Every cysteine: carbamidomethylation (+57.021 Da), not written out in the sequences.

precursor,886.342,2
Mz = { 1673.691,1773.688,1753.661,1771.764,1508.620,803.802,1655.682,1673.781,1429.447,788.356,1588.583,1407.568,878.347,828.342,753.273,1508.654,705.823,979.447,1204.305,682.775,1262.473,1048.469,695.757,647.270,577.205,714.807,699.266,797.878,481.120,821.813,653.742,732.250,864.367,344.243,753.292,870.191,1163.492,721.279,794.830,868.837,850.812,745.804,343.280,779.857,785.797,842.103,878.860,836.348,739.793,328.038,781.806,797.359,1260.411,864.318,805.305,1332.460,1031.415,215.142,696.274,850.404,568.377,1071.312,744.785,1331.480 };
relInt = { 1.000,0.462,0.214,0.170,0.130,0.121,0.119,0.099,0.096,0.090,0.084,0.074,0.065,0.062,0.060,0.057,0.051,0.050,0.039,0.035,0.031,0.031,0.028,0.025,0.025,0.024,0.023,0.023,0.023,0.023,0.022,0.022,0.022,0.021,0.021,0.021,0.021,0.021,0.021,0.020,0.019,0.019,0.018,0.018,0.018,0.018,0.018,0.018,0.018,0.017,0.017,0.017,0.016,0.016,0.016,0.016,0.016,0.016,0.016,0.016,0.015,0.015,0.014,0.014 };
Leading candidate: LTKPKS[Phospho]DES[Phospho]DEDTF
Certainty: 0.99
Monoisotopic mass: 1770.6638 Da
Matched intensity: 20%
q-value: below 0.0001
From protein: UDP-sugar transporter protein SLC35A5 (SLC35A5, Q9BS91)
Protein positions: 411-424
Order not shown by the fragments: L1-T2, P4-K5, S6-D7, S9-E11
Peaks accounted for: 1204.31 (y9), 1429.45 (y11), 215.14 (b2), 568.38 (b5), 850.40 (b7), 979.45 (b8), 695.76 (b11^2), 753.27 (b12^2), 803.80 (b13^2), 1331.48 (y11-H3PO4), 1048.47 (b9-H3PO4), 1163.49 (b10-H3PO4), 1407.57 (b12-H3PO4), 1508.62 (b13-H3PO4), 1588.58 (b13-H2O)

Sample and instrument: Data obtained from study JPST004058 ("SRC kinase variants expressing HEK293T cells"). Sample species: Homo sapiens. The sample: strain: HEK293T; material: cell lysate; extract: TiO2 phosphopeptide enrichment. Enzyme used for proteolysis: trypsin.